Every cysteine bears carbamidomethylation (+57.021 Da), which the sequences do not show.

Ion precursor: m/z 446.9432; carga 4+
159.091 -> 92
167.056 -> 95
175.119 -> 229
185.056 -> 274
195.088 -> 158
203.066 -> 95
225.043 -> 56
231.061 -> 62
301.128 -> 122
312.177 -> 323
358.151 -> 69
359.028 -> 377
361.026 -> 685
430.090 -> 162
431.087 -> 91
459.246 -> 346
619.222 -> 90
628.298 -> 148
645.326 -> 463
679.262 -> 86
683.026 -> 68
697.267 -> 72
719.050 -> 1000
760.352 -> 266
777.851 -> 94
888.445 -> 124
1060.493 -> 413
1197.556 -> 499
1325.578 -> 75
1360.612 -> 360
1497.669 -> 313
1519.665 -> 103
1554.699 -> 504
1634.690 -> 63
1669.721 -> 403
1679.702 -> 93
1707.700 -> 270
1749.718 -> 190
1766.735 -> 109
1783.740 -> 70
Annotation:
- 175.119: y1+
- 312.177: y2+
- 459.246: y3+
- 645.326: y4+
- 760.352: y5+
- 888.445: y6+
- 1060.493: y8+
- 1197.556: y9+
- 1360.612: y10+
- 1497.669: y11+
- 1554.699: y12+
- 777.851: y12++
- 1669.721: y13+
- 231.061: b2+
- 628.298: y4-NH3+
- 203.066: a2+
- 195.088: GH internal
- 301.128: HY internal
- 358.151: GHY internal
- 159.091: immonium W
First choice: DDGHYHGDKDWFHR
Probability correct: 0.99
Next best: none
Chemical formula: C79H101N25O24; Precursor mass error: -0.8 ppm; Backbone bonds with an ion: 12 of 13; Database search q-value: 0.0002; Neutral mass: 1783.744 Da

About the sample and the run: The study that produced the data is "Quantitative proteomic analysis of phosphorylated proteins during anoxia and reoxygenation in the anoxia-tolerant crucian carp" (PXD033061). Derived from Carassius carassius. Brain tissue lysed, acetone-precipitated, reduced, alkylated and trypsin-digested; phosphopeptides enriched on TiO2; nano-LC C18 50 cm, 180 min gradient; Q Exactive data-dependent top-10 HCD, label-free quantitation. Protein cleavage by trypsin. The data come from Q Exactive.